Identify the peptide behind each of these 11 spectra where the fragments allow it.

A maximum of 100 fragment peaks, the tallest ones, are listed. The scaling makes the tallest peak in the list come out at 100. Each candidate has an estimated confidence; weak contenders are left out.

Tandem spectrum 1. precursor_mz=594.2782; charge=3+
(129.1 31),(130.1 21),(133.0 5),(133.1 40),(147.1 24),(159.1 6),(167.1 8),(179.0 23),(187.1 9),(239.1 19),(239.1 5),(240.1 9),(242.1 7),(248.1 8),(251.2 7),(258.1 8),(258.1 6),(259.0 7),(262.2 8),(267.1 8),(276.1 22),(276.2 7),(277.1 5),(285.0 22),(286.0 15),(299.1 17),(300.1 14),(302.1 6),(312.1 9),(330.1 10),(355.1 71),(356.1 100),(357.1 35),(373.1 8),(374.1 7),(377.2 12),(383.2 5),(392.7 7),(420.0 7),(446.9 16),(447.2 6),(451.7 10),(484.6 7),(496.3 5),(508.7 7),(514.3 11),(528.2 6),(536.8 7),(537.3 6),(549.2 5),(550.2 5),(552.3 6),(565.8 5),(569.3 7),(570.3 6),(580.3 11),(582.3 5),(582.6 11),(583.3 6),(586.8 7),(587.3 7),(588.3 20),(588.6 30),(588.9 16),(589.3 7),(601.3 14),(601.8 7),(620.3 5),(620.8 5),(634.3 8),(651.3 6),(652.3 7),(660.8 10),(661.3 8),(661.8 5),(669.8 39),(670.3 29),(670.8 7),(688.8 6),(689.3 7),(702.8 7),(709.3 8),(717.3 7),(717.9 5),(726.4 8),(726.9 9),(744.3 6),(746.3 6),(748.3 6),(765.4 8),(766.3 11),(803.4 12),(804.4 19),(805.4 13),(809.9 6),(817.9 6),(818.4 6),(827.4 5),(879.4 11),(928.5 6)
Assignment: [Acetyl]-KSPPTEAGS[Phospho]GPGVM[Oxidation]SLK, less likely; else [Acetyl]-KSPPTEAGSGPGVM[Oxidation]S[Phospho]LK, less likely; else [Acetyl]-KS[Phospho]PPTEAGSGPGVM[Oxidation]SLK, less likely; else [Acetyl]-KSPPT[Phospho]EAGSGPGVM[Oxidation]SLK, less likely
These differ only in where the modification sits.
Observed mass: 1779.813 Da
Peaks accounted for under the best match: y1-H2O = 129.1, y1 = 147.1, b2 = 258.1, y3-NH3 = 330.1, b3 = 355.1, b7 2+ = 377.2, prec-H2O 3+ = 588.6, y8 = 804.4, y8 isotope = 805.4, b9-H3PO4 = 879.4

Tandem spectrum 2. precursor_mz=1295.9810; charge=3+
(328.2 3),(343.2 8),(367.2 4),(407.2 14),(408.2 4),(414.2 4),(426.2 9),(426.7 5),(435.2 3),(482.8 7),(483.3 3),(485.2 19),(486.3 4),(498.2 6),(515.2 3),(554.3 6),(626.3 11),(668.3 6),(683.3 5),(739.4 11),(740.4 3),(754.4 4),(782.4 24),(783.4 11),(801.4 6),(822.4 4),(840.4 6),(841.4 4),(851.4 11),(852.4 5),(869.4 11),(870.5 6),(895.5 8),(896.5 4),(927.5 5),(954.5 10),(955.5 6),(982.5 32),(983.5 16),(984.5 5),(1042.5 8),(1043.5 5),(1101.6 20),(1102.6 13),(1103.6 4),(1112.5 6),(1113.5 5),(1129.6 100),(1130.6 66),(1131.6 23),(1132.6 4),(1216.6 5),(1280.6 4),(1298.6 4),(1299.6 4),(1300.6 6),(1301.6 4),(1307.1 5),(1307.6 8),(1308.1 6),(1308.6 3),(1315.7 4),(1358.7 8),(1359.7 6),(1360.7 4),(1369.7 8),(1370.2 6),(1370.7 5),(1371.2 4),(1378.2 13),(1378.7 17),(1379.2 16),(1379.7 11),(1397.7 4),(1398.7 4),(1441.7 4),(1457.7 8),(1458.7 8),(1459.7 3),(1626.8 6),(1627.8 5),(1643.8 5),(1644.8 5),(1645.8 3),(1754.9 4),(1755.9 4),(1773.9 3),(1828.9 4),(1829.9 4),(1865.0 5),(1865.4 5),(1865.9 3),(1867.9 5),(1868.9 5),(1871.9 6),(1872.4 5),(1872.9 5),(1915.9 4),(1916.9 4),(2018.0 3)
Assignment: no peptide assigned
Observed mass: 3884.921 Da

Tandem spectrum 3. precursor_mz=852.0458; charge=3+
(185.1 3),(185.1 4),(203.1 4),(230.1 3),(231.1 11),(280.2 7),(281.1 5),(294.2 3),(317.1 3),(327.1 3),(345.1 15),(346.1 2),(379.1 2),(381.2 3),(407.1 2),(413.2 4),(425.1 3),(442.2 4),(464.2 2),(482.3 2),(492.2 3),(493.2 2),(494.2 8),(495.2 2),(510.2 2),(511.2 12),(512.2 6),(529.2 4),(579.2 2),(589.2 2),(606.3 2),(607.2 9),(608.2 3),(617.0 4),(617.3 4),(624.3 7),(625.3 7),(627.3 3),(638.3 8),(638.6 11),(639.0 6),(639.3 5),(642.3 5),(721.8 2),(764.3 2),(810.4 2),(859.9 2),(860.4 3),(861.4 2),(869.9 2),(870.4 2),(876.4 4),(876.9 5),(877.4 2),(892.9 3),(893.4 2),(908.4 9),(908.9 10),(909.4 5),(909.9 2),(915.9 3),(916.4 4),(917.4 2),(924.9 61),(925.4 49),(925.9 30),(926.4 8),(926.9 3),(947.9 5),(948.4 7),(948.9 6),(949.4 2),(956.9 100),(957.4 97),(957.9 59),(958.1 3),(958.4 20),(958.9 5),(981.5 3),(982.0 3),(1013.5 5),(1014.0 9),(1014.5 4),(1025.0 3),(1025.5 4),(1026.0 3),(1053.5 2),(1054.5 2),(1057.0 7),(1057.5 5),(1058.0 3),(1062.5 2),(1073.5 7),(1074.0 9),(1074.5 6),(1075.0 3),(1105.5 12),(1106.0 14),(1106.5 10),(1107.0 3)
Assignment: unassigned
Observed mass: 2553.116 Da

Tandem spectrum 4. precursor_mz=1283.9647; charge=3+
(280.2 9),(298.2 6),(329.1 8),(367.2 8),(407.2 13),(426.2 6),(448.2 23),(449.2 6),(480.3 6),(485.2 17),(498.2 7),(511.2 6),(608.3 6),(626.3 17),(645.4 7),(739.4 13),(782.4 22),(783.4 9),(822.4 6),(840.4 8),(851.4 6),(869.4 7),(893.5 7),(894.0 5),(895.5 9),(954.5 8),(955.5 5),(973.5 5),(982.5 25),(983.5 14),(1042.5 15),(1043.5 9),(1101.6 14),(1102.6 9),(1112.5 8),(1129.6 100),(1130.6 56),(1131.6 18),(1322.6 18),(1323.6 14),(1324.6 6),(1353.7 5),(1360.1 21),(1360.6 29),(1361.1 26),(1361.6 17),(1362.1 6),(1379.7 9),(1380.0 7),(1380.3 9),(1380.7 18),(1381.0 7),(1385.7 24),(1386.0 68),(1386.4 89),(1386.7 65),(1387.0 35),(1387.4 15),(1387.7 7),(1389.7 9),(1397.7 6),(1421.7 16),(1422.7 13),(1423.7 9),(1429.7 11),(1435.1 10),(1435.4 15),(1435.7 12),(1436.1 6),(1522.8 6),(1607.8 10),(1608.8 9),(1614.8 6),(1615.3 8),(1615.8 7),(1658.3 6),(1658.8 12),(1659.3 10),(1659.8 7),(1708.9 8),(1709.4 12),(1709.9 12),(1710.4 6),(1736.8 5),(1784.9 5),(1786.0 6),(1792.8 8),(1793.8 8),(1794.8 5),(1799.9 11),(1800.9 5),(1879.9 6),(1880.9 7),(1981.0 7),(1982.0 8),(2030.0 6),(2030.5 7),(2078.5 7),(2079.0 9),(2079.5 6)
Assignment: no confident match
Observed mass: 3848.872 Da

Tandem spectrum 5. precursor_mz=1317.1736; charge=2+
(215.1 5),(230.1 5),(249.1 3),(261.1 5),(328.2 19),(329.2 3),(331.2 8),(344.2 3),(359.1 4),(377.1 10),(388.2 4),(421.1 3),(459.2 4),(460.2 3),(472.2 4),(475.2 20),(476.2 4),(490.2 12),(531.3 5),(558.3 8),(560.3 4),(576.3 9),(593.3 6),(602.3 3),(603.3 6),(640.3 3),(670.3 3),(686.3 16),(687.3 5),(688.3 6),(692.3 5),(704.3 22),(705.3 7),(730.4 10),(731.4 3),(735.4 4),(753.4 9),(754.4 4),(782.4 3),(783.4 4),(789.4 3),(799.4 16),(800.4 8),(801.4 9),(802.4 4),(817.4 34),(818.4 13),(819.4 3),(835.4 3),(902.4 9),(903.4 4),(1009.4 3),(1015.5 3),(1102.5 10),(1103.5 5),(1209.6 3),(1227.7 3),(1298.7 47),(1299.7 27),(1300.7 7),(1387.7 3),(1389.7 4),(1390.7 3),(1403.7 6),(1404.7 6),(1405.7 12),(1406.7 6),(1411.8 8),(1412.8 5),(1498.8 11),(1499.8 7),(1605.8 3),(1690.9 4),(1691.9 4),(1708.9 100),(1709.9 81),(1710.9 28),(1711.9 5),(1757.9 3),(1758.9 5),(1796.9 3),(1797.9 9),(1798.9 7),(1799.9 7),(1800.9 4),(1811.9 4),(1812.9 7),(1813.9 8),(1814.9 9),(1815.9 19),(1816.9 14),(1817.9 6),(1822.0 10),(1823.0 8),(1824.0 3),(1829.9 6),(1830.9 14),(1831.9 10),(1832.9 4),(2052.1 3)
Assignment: unknown
Observed mass: 2632.333 Da

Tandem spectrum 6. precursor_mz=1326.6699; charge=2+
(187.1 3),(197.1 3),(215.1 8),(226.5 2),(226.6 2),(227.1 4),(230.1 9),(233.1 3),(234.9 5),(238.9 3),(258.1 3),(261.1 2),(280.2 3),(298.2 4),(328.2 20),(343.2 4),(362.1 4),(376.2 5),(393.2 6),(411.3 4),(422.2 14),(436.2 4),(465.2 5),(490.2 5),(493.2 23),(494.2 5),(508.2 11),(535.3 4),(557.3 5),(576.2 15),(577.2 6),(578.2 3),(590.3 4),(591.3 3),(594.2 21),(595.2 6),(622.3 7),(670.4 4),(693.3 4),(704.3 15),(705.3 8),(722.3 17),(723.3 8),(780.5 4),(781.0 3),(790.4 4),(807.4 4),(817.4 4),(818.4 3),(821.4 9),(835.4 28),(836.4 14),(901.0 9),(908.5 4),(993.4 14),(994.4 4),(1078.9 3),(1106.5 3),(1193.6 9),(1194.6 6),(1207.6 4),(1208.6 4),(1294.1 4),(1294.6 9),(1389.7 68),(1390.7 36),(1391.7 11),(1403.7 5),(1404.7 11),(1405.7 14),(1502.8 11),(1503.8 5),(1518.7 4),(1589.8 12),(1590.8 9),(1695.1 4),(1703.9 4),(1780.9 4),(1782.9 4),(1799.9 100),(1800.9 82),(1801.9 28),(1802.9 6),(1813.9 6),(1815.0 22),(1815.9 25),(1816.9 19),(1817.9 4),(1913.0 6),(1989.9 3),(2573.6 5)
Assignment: not identified
Observed mass: 2651.325 Da

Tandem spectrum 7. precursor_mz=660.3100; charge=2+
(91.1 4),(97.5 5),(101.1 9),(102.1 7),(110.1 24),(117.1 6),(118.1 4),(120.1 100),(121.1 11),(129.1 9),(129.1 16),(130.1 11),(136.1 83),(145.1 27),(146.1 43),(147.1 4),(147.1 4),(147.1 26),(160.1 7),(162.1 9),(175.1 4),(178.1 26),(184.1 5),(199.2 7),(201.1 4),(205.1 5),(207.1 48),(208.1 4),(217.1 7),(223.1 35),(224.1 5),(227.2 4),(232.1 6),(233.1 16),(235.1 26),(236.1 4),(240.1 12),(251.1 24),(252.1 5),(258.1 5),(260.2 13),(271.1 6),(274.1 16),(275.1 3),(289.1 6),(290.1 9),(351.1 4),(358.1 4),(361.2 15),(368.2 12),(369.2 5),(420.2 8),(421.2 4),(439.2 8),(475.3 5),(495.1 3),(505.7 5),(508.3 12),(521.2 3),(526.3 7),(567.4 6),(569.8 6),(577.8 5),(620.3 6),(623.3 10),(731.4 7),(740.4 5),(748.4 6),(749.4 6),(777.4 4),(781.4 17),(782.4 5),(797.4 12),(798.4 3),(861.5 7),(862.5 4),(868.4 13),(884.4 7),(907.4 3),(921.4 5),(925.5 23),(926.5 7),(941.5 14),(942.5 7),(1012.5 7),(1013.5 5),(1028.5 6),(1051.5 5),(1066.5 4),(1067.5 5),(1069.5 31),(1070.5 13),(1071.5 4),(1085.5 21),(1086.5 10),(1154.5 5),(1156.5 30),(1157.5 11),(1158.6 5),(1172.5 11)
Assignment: YSQM[Oxidation]RDEVFK picked at isotope +1, almost certain
Mods: oxidation on M4 | Matched intensity: 23% | Observed mass: 1318.605 Da (M+1 peak)
Peaks accounted for: immonium F = 120.1, y1-H2O = 129.1, a2 = 223.1, b2-H2O = 233.1, b2 = 251.1, a3 = 351.1, b3-H2O = 361.2, b4-H2O = 508.3, b4 = 526.3, y5-NH3 = 620.3, b6 = 797.4, b6 isotope = 798.4, y8-NH3 = 1051.5, b9-H2O = 1154.5, b9 = 1172.5

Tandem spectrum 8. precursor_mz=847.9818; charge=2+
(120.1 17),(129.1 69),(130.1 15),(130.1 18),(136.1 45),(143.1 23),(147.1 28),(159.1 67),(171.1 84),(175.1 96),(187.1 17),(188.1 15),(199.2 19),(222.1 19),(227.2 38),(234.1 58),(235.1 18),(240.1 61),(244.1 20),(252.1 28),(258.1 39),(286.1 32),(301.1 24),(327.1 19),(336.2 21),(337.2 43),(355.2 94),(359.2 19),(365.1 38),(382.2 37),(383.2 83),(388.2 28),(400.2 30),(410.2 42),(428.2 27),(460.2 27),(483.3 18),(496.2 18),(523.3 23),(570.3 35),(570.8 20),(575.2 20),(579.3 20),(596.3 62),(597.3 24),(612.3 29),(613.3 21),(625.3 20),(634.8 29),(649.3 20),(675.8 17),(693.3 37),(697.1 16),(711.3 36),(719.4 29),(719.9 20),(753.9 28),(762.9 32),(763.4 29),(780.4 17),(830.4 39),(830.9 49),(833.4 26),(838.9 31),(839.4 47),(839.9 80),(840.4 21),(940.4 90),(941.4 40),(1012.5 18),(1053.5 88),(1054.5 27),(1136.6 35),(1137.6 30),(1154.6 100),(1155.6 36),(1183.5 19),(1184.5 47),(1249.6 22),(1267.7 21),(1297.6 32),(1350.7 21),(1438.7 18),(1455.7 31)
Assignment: no reliable match
Observed mass: 1693.949 Da

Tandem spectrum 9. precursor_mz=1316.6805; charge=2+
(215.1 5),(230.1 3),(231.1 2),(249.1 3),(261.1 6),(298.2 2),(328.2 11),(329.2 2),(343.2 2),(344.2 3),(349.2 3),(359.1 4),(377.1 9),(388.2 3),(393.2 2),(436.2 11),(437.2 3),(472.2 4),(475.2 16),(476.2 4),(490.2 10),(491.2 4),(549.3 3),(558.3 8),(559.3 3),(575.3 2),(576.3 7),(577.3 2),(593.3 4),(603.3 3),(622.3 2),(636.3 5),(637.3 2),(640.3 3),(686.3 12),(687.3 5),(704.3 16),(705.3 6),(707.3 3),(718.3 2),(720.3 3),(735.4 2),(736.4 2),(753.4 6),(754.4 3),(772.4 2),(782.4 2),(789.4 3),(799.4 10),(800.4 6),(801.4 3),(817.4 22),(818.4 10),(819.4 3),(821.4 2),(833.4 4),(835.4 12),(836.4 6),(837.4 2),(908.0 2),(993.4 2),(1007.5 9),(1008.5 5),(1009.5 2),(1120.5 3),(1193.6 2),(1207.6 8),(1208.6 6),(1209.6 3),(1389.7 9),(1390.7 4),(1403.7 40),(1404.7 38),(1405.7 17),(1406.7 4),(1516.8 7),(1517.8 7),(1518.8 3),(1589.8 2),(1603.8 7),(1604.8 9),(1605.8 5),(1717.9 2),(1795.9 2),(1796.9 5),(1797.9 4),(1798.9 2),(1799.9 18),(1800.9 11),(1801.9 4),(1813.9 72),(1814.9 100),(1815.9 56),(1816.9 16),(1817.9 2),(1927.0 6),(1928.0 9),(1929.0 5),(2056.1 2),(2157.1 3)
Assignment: no confident match
Observed mass: 2631.346 Da

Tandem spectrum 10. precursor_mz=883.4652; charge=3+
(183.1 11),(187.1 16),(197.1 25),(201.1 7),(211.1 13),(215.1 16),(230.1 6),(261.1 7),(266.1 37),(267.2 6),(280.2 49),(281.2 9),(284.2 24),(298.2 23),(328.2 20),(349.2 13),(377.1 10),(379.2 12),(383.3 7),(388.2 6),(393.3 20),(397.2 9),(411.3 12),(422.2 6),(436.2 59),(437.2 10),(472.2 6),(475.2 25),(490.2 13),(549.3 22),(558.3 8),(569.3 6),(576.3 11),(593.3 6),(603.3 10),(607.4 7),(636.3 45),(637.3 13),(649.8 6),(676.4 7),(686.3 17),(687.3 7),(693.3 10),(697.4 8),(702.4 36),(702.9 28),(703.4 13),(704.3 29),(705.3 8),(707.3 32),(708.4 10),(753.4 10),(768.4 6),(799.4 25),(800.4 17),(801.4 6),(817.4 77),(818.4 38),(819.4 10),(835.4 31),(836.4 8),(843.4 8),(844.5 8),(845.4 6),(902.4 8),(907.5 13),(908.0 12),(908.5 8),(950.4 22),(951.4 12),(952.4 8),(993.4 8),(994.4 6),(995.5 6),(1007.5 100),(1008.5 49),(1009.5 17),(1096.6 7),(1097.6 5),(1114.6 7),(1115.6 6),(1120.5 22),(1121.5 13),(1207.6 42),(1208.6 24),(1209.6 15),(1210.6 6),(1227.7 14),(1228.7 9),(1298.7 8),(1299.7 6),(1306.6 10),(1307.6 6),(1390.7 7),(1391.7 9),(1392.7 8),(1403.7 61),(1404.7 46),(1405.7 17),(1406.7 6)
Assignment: unknown
Observed mass: 2647.374 Da

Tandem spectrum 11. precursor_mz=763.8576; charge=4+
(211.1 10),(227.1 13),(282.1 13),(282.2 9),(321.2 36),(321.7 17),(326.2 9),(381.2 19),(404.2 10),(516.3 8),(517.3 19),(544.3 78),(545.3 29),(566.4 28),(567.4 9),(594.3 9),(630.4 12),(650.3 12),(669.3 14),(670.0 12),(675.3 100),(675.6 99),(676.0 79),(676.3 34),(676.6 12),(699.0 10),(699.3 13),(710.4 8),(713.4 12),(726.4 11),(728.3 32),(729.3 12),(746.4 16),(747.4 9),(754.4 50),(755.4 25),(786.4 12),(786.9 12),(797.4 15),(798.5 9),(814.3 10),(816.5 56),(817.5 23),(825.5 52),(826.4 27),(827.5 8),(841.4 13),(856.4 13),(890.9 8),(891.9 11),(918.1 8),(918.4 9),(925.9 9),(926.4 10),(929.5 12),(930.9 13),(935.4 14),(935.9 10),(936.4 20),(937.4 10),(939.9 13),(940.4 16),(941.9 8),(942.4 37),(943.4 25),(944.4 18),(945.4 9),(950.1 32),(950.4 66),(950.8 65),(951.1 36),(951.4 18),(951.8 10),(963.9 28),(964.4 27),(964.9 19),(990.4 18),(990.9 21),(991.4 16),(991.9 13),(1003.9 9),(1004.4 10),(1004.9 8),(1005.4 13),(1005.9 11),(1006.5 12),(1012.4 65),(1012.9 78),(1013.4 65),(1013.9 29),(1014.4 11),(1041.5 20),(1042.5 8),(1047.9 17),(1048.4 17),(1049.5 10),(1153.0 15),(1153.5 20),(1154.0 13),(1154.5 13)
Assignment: not identified
Observed mass: 3051.401 Da

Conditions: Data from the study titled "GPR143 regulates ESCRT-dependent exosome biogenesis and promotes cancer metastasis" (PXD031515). The sample originates from Homo sapiens. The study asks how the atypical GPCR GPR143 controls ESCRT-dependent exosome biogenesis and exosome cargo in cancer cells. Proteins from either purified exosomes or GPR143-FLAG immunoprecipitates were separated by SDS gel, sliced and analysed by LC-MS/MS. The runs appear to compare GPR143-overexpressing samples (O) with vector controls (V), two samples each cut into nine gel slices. Instrument used: Q Exactive. Fragments were measured at unit resolution, so match them within 0.5 m/z.